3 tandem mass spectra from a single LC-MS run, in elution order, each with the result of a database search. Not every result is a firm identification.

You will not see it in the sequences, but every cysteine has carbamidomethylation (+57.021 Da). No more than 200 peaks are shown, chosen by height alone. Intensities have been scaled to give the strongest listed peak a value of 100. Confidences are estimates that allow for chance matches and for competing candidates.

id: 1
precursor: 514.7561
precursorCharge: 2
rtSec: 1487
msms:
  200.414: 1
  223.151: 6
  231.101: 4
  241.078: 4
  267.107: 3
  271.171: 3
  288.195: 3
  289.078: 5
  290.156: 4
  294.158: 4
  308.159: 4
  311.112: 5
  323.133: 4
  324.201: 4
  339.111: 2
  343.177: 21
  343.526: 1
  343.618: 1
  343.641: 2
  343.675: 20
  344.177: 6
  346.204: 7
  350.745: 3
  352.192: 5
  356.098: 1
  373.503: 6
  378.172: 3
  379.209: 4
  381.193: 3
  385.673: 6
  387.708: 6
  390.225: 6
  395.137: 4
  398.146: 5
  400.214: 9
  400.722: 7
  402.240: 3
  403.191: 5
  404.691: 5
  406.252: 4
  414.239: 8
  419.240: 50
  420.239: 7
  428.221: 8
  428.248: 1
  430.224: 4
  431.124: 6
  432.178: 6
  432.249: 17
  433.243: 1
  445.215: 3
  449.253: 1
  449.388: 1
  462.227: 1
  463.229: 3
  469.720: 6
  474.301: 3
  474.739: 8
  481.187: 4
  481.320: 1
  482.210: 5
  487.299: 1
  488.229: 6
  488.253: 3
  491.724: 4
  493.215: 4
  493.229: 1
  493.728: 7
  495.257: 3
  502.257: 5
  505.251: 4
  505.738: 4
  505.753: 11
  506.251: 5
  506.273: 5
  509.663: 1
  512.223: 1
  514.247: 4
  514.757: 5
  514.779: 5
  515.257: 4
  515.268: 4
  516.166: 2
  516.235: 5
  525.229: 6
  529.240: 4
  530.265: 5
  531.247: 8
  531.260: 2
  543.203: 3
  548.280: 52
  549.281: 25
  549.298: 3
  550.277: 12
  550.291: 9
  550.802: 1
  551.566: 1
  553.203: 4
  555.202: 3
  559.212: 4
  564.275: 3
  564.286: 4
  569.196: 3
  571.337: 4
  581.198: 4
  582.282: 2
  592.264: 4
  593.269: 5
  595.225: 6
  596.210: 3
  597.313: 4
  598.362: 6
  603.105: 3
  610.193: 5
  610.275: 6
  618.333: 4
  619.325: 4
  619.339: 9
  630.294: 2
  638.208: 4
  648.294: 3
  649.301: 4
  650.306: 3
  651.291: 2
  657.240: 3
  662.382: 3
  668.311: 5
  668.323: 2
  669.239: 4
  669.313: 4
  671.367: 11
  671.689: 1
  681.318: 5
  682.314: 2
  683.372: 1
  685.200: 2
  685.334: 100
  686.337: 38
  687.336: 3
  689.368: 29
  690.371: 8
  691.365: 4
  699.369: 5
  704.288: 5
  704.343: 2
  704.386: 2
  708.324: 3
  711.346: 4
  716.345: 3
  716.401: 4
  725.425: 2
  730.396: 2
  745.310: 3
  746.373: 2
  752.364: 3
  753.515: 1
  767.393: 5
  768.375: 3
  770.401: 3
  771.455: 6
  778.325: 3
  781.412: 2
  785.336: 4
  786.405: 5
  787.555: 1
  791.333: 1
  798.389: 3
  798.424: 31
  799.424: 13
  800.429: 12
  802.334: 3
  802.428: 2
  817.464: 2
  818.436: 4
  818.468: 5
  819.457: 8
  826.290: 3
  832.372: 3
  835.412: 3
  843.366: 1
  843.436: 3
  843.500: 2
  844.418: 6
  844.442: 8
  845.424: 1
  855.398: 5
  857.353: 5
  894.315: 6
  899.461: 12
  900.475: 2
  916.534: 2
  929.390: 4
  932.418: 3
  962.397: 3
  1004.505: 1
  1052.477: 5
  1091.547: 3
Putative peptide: ETLHEMLR
ID confidence: 0.98
Lower-ranked matches: none
Precursor neutral mass: 1027.498 Da
Matched peaks: 288.195 = y2, 419.240 = y3, 548.280 = y4, 685.334 = y5, 343.177 = y5^2, 798.424 = y6, 899.461 = y7, 231.101 = b2, 610.275 = b5, 271.171 = y2-17, 530.265 = y4-18, 531.260 = y4-17, 668.311 = y5-17, 463.229 = b4-18, 592.264 = b5-18, 582.282 = a5, 505.753 = precursor-18^2, 514.757 = precursor^2, 352.192 = internal-TLH, 398.146 = internal-HEM, 420.239 = y3 isotope, 506.251 = precursor-18^2 isotope, 515.257 = precursor^2 isotope, 549.281 = y4 isotope, 669.313 = y5-17 isotope, 686.337 = y5 isotope, 687.336 = y5 2nd isotope, 799.424 = y6 isotope, 800.429 = y6 2nd isotope

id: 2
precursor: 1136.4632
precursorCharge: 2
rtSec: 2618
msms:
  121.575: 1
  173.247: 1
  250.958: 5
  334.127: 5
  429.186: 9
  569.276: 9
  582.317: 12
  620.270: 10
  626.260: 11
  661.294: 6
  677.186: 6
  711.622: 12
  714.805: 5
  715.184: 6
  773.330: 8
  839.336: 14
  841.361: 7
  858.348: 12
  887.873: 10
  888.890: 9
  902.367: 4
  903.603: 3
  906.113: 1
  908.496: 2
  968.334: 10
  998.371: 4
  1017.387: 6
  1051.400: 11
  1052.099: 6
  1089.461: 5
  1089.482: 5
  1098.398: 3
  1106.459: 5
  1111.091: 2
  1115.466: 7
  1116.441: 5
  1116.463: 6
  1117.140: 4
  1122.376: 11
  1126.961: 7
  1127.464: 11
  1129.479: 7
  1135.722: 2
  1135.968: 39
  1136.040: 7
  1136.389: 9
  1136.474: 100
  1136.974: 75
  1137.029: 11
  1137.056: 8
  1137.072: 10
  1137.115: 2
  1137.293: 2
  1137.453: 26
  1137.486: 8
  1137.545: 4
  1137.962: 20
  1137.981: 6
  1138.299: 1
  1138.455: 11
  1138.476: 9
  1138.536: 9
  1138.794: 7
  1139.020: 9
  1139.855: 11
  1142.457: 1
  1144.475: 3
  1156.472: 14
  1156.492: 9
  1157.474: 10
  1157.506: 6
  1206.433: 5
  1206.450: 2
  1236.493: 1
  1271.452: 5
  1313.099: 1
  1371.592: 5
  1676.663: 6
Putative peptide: FDAYFQ[Deamidated]EDVPM[Oxidation]STEEQYR
ID confidence: 0.30
Lower-ranked matches: none
Precursor neutral mass: 2270.912 Da
Matched peaks: 1156.492 = y9, 902.367 = b7, 1017.387 = b8, 1116.441 = b9, 626.260 = b5-18, 1136.474 = precursor^2, 1136.974 = precursor^2 isotope

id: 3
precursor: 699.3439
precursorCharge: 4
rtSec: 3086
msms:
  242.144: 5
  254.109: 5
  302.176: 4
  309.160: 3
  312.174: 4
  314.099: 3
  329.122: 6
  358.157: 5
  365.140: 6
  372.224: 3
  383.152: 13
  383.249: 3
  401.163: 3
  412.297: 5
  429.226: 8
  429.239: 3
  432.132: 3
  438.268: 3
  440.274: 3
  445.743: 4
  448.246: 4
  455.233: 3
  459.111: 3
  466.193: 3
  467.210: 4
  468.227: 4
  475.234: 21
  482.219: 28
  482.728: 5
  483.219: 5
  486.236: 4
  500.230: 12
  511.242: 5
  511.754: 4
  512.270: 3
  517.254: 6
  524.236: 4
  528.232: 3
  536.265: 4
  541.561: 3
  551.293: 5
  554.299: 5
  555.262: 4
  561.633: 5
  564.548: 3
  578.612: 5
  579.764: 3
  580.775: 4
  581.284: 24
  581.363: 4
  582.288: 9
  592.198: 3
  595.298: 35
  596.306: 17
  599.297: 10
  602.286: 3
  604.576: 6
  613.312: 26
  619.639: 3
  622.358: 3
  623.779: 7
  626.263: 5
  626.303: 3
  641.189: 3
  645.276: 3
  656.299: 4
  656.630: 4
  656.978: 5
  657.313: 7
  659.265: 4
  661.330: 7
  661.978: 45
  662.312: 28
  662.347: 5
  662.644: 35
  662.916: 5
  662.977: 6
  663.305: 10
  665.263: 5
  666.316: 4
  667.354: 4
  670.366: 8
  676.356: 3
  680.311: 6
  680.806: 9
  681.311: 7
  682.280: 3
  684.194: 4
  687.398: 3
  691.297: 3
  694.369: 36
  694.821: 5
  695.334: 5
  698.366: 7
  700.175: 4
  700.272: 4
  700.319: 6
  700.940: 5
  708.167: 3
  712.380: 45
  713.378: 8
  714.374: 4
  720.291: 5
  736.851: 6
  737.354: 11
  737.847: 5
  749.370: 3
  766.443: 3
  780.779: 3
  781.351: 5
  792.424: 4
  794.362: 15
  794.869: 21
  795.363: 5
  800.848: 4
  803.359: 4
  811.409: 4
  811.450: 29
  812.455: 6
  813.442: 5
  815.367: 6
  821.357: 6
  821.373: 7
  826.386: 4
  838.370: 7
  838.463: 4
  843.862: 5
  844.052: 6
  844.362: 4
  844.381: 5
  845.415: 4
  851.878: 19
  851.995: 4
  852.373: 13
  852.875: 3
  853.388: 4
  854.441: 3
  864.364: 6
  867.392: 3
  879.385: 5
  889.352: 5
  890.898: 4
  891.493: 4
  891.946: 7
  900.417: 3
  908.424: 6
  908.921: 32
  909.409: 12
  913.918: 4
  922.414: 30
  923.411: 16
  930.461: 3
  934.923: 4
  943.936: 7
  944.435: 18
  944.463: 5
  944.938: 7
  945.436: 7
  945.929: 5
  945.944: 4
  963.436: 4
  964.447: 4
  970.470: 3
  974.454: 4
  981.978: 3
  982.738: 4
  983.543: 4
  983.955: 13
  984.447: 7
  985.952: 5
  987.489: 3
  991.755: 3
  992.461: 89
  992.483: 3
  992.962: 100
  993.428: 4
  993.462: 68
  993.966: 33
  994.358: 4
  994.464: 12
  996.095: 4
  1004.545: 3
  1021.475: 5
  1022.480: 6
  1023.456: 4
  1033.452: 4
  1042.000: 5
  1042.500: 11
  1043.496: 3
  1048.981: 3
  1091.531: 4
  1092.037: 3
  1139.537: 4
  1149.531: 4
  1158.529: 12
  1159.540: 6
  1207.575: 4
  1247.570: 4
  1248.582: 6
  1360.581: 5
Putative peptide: IVST[Dehydrated]TEVVPALDDLNSHVTCSVYHR
ID confidence: 0.25
Lower-ranked matches: IVSTT[Dehydrated]EVVPALDDLNSHVTCSVYHR (prob. 0.25); IVS[Dehydrated]TTEVVPALDDLNSHVTCSVYHR (prob. 0.20); IVSTTE[Dehydrated]VVPALDDLNSHVTCSVYHR (prob. 0.15)
Too few site-determining ions to place the modification firmly.
Precursor neutral mass: 2793.346 Da
Matched peaks, taking the likeliest candidate: 312.174 = y2, 475.234 = y3, 661.330 = y5, 821.373 = y6, 922.414 = y7, 1021.475 = y8, 511.242 = y8^2, 1158.529 = y9, 579.764 = y9^2, 680.311 = y11^2, 736.851 = y12^2, 794.362 = y13^2, 851.878 = y14^2, 908.424 = y15^2, 943.936 = y16^2, 992.461 = y17^2, 661.978 = y17^3, 1042.000 = y18^2, 1091.531 = y19^2, 613.312 = b6, 712.380 = b7, 811.450 = b8, 987.489 = b19^2, 803.359 = y6-18, 934.923 = y16-18^2, 983.955 = y17-17^2, 595.298 = b6-18, 694.369 = b7-18, 401.163 = internal-ST[Dehydrated]TE, 596.306 = b6-18 isotope, 662.312 = y17^3 isotope, 662.644 = y17^3 2nd isotope, 662.977 = y17^3 3rd isotope, 680.806 = y11^2 isotope, 681.311 = y11^2 2nd isotope, 713.378 = b7 isotope, 737.354 = y12^2 isotope, 794.869 = y13^2 isotope, 795.363 = y13^2 2nd isotope, 812.455 = b8 isotope, 852.373 = y14^2 isotope, 852.875 = y14^2 2nd isotope, 923.411 = y7 isotope, 992.962 = y17^2 isotope, 993.462 = y17^2 2nd isotope, 993.966 = y17^2 3rd isotope, 1022.480 = y8 isotope, 1042.500 = y18^2 isotope, 1092.037 = y19^2 isotope, 1159.540 = y9 isotope

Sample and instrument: Experimental condition: organism: Macaca fascicularis; material: sperm. Protein cleavage by trypsin. The mass spectrometer used for acquisition was timsTOF Pro.